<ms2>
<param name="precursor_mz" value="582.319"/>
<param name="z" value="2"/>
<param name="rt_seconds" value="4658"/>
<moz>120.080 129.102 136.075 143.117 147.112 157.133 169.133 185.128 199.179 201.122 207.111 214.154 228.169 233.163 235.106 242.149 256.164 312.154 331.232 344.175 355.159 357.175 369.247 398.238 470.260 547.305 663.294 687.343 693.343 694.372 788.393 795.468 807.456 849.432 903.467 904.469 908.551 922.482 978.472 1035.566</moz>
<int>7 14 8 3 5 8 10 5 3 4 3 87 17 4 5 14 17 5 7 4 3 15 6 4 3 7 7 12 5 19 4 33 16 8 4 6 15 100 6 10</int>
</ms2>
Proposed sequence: [Carbamidomethyl]-AIDLFTDAIK
Posterior probability: 70%
Interpreted peaks: 147.11 y1; 331.23 y3; 547.31 y5; 694.37 y6; 807.46 y7; 922.48 y8; 1035.57 y9; 242.15 b2; 357.18 b3; 470.26 b4; 129.10 y1-H2O; 904.47 y8-H2O; 214.15 a2; 157.13 internal AI-CO; 185.13 internal AI; 120.08 imm(F)

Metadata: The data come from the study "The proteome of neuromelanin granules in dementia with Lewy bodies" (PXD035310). In terms of species, the sample is from Homo sapiens. Proteins were proteolysed with trypsin. Fragment spectra were generated by HCD and measured on Orbitrap Fusion Lumos.